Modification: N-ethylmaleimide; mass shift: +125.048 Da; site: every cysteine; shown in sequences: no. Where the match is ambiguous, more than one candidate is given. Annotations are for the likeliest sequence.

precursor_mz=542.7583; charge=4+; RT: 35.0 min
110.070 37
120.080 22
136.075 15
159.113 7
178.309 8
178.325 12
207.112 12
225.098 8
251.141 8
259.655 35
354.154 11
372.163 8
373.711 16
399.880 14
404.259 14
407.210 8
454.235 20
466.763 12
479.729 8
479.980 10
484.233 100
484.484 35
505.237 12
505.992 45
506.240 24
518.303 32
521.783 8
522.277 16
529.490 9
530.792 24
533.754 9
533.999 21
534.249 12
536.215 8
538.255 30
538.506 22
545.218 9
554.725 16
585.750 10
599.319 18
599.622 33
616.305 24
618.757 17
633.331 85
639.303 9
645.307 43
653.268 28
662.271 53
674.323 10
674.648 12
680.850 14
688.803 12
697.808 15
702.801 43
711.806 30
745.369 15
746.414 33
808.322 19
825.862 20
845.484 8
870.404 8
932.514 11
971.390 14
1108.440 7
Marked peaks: [(484.233, "y16++++"), (633.331, "y5+"), (662.271, "b11++"), (505.992, "y17++++"), (702.801, "b12-H2O++"), (645.307, "y16+++"), (110.070, "imm. H"), (259.655, "y4++"), (484.484, "y16++++ iso1"), (599.622, "y15+++"), (746.414, "y6+"), (518.303, "y4+"), (538.255, "p-H2O++++"), (711.806, "b12++"), (653.268, "b11-H2O++"), (530.792, "y9++"), (616.305, "y5-NH3+"), (506.240, "y17++++ iso1"), (538.506, "p-NH3++++"), (120.080, "imm. F"), (825.862, "b14++"), (454.235, "y11+++"), (808.322, "b7+"), (599.319, "y10++"), (618.757, "b10++"), (554.725, "b9++"), (522.277, "y9-NH3++"), (373.711, "y6++"), (136.075, "imm. Y"), (745.369, "y12++"), (404.259, "y3+"), (399.880, "y10+++"), (971.390, "b8+"), (680.850, "y11++"), (466.763, "y8++"), (207.112, "a2+"), (674.648, "b17+++"), (932.514, "y8+"), (354.154, "b3-H2O+"), (674.323, "y17+++"), (845.484, "y7+"), (372.163, "b3+"), (225.098, "int. SH"), (521.783, "y9-H2O++"), (251.141, "y4-NH3++"), (1108.440, "b9+")]
Top hit: FSHGSYEYHQSVIDNTRK
Reliability: near certain, 99%
Monoisotopic mass: 2167.0083 Da; Mass error: -1.9 ppm; Precursor neutral mass: 2167.004 Da; Order not shown by the fragments: G4-Y6, T16-R17

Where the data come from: The study covers Yarrowia lipolytica and Rhodotorula toruloides. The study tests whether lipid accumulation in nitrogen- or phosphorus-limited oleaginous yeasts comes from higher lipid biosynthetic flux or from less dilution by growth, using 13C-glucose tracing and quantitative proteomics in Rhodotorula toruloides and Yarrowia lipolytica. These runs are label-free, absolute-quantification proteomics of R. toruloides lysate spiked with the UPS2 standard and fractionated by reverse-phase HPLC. Recorded for this sample: strain: IFO0880; material: cells; method: label-free data-dependent acquisition, Orbitrap Fusion Lumos. Digestion was done with trypsin. Fragmentation was done with HCD.